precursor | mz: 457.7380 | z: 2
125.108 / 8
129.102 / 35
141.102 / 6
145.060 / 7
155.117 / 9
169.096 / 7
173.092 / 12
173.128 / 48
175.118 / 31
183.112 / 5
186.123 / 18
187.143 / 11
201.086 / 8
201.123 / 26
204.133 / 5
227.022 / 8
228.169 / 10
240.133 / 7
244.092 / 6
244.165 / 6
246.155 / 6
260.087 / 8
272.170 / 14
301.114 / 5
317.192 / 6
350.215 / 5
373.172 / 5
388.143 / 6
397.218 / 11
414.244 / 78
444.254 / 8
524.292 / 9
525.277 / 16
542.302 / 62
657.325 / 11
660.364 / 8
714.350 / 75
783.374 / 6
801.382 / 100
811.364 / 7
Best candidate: LSGDQPAAR
Reliability: 0.99
PTMs: none
Chemical formula: C37H63N13O14
Error: -0.3 ppm
Intensity explained: 75%
Bond coverage: 8 of 8
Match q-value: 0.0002
Protein: Treacle protein (TCOF1, Q13428)
Residues: 1349-1357
Taxon: Homo sapiens
Precursor neutral mass: 913.461 Da
Labelled peaks: 141.10 -> internal-PA-CO, 145.06 -> internal-SG, 169.10 -> internal-PA, 173.13 -> a2, 175.12 -> y1, 183.11 -> b2-H2O, 201.12 -> b2, 240.13 -> b3-H2O, 244.09 -> internal-DQ, 246.16 -> y2, 260.09 -> internal-SGD, 301.11 -> internal-GDQ, 317.19 -> y3, 373.17 -> b4, 388.14 -> internal-SGDQ, 397.22 -> y4-NH3, 414.24 -> y4, 525.28 -> y5-NH3, 542.30 -> y5, 657.33 -> y6, 714.35 -> y7, 783.37 -> y8-H2O, 801.38 -> y8

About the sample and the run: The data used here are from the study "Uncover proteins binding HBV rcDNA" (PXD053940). Sample species: Homo sapiens. Sample details: strain: HepG2-NTCP-K7; material: cell extract; time: 5 min; extract: streptavidin bead pull-down, urea elution. Proteins were digested with trypsin. Instrument and fragmentation method: Orbitrap Exploris 480, HCD.